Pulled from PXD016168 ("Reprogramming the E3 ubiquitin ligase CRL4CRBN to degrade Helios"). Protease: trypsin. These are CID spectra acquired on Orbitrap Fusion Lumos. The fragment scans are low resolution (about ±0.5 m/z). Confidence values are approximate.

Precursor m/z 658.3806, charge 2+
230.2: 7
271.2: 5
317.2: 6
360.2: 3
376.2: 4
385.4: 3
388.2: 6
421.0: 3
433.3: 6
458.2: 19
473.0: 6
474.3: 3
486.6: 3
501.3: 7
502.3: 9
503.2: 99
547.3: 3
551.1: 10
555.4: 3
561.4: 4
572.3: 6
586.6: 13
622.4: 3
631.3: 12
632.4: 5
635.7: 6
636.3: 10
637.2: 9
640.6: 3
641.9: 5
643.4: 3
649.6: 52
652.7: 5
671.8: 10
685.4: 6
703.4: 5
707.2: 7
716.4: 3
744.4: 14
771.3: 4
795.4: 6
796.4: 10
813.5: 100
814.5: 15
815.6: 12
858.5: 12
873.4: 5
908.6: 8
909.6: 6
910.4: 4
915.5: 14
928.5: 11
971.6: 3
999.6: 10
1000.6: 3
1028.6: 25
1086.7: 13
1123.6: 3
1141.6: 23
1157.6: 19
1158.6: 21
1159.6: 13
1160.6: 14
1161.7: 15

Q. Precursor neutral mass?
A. In daltons, 1314.747, from (m/z − 1.00728) × 2.

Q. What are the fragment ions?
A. 458.2 is y4 | 572.3 is y5 | 685.4 is y6 | 813.5 is y7 | 928.5 is y8 | 999.6 is y9 | 317.2 is b1 | 388.2 is b2 | 503.2 is b3 | 631.3 is b4 | 744.4 is b5 | 858.5 is b6 | 915.5 is b7 | 1028.6 is b8 | 1141.6 is b9 | 271.2 is y2-NH3 | 555.4 is y5-NH3 | 795.4 is y7-H2O | 796.4 is y7-NH3 | 1123.6 is b9-H2O | 360.2 is a2 | 716.4 is a5 | 649.6 is p-H2O²⁺ | 632.4 is b4 isotope | 814.5 is y7 isotope

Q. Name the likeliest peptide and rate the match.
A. [+229.1629]-SADQLNGLLR
How sure: very high, 99%

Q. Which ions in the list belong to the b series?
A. b1, b2, b3, b4, b5, b6, b7, b8 and b9.